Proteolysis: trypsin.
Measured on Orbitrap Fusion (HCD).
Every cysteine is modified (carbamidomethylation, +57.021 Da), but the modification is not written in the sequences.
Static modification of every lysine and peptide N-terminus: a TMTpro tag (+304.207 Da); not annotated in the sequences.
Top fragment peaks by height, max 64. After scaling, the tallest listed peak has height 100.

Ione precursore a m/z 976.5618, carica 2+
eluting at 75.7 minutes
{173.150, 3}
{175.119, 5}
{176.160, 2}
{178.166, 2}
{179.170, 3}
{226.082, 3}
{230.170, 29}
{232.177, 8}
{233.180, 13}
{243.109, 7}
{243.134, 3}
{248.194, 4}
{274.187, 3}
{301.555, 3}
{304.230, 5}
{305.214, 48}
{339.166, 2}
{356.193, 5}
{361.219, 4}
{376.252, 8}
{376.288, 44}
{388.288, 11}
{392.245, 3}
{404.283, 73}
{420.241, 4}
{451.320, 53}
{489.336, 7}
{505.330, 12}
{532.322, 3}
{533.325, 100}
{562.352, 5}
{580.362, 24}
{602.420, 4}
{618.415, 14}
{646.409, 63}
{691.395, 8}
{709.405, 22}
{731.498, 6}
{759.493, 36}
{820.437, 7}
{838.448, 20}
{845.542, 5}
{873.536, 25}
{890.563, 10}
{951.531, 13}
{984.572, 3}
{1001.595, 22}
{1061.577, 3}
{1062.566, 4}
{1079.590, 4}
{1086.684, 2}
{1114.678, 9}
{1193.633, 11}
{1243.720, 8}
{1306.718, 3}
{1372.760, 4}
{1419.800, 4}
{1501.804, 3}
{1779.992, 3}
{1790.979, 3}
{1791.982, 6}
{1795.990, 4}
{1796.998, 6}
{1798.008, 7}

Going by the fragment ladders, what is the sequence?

The neutral mass calculated from the precursor m/z 976.5618 and charge 2+ is 1951.109 Da.

y ions, from the C-terminus, starting at water plus a proton (19.018):
y1 451.320: +432.302 = K(+304.21)
y2 580.362: +129.042 = E
y3 709.405: +129.043 = E
y4 838.448: +129.043 = E
y5 951.531: +113.083 = L/I
y6 1079.590: +128.059 = Q
y7 1193.633: +114.043 = N
y8 1306.718: +113.085 = L/I
y9 1419.800: +113.082 = L/I
Remainder from the last y ion to MH+: 532.32 = perhaps D + L/I, or E + V, or M + P, after taking off the terminal +304.21 (order unknown)

b series read N-terminus first; origin at a proton (1.007):
b1 404.283: +403.276 = V with the terminal +304.21
b2 533.325: +129.042 = E
b3 646.409: +113.084 = L/I
b4 759.493: +113.084 = L/I
b5 873.536: +114.043 = N
b6 1001.595: +128.059 = Q
b7 1114.678: +113.083 = L/I
b8 1243.720: +129.042 = E
b9 1372.760: +129.040 = E
b10 1501.804: +129.044 = E
What is left from the last b ion to MH+ less water: 432.30 = K(+304.21)

The matched peptide reads VELLNQLEEEK and has a calculated mass of 1951.112 Da. Note that the steps do not separate L from I.

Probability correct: 99%
Ions assigned:
451.320  y1 +K
580.362  y2 +E
709.405  y3 +E
838.448  y4 +E
951.531  y5 +L
1079.590  y6 +Q
1193.633  y7 +N
1306.718  y8 +L
1419.800  y9 +L
404.283  b1 +V
533.325  b2 +E
646.409  b3 +L
759.493  b4 +L
873.536  b5 +N
1001.595  b6 +Q
1114.678  b7 +L
1243.720  b8 +E
1372.760  b9 +E
1501.804  b10 +E
562.352  y2-18
691.395  y3-18
820.437  y4-18
1061.577  y6-18
1062.566  y6-17
984.572  b6-17
376.288  a1
505.330  a2
618.415  a3
731.498  a4
845.542  a5
1086.684  a7
243.109  internal-NQ
243.134  internal-EL
356.193  internal-LNQ
305.214  cleaved tag